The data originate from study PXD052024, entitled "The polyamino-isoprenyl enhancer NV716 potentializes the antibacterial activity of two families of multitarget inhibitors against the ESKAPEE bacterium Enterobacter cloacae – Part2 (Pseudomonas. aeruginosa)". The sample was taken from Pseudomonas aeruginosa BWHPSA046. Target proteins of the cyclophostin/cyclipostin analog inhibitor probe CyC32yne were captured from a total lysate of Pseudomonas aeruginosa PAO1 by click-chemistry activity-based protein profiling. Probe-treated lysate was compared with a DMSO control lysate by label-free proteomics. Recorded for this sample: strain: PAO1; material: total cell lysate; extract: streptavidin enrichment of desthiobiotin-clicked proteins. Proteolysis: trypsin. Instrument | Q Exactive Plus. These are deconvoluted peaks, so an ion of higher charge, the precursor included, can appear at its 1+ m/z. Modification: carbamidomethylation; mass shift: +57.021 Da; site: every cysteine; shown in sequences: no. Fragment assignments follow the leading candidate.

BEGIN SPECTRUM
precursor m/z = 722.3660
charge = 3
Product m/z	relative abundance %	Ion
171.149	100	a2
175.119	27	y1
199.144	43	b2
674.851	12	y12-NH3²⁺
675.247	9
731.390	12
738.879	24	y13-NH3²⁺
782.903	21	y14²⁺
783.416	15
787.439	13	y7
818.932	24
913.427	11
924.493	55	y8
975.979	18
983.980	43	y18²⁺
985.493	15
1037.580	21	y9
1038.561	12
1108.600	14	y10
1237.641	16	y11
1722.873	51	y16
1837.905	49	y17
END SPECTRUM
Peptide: VVEDSAAQQEALHDALLAER
Match confidence: 99%
Modified residues: none; Chemical formula: C91H149N27O34; Calculated monoisotopic mass: 2164.0760 Da; Explained intensity: 81%; Bond coverage: 10 of 19